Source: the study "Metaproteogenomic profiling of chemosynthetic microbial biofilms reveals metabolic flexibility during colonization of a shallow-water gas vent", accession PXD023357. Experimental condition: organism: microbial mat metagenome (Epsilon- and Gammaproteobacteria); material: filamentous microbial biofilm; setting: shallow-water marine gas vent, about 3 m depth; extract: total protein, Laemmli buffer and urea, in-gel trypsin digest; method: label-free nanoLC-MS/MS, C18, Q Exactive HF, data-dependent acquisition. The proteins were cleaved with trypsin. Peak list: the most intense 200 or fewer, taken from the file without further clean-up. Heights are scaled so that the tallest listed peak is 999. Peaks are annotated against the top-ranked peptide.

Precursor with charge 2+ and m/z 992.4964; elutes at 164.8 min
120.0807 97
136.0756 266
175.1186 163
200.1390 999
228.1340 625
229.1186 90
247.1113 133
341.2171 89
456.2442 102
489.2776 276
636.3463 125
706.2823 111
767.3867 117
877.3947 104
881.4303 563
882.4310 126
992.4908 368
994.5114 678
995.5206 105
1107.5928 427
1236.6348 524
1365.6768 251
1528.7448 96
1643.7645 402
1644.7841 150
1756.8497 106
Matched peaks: 175.12 y1 +R; 489.28 y5; 636.35 y6 +F; 767.39 y7 +M; 881.43 y8 +N; 994.51 y9 +L; 1107.59 y10 +I; 1236.63 y11 +E; 1365.68 y12 +E; 1528.74 y13 +Y; 1643.76 y14 +D; 1756.85 y15 +I; 228.13 b2 +NI; 341.22 b3 +I; 456.24 b4 +D; 877.39 b7 +YEE; 200.14 a2; 992.49 prec(2+); 229.12 internal ID; 120.08 immonium F; 136.08 immonium Y; 882.43 y8+i; 995.52 y9+i
Best match: NIIDYEEILNMFGGISR 99%
Calculated monoisotopic mass: 1982.9772 Da | Precursor error: +0.5 ppm | Bonds covered: 12 of 16 | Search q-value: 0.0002 | Observed mass: 1982.978 Da | Residues whose order the peaks leave open: N1-I2, G13-S16